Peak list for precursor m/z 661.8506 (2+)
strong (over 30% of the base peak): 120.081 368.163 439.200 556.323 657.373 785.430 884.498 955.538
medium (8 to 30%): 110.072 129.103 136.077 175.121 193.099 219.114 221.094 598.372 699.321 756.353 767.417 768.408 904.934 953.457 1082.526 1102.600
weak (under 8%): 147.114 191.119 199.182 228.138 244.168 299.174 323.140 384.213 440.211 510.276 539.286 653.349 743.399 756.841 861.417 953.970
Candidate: GYFAVQTPQGVR
Assignment confidence: 99%
Modifications: none | Elemental formula: C60H91N17O17 | Mass error: +6.6 ppm | Intensity explained: 78% | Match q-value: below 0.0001 | From protein: Flagella basal body rod protein (DEACI_0244, A0A8S0WHV4) | Protein positions: 96-107 | Protein's organism: Acididesulfobacillus acetoxydans | Measured neutral mass: 1321.687 Da | Stretches of unproven order: G1-Y2, P8-V11
Labelled peaks: 785.430 is y7 | 884.498 is y8 | 657.373 is y6 | 120.081 is F immonium | 955.538 is y9 | 368.163 is b3 | 556.323 is y5 | 439.200 is b4 | 221.094 is b2 | 193.099 is a2 | 1102.600 is y10 | 768.408 is y7-NH3 | 175.121 is y1 | 219.114 is int(FA) | 767.417 is y7-H2O | 136.077 is Y immonium | 191.119 is int(FA-CO) | 228.138 is int(VQ) | 384.213 is y7-H2O(2+) | 299.174 is int(AVQ)

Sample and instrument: The sample under study is from Acididesulfobacillus acetoxydans. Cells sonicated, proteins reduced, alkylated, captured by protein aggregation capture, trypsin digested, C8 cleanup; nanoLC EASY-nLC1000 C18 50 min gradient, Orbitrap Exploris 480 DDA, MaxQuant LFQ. Conditions of this sample: strain: DSM 29876; material: cells; medium: anoxic basal medium with glycerol and yeast extract; time: mid-exponential phase; treatment: sulfate as electron acceptor (20 mM sulfate). The enzyme used for digestion was trypsin. Which instrument and fragmentation? Orbitrap Exploris 480 and HCD.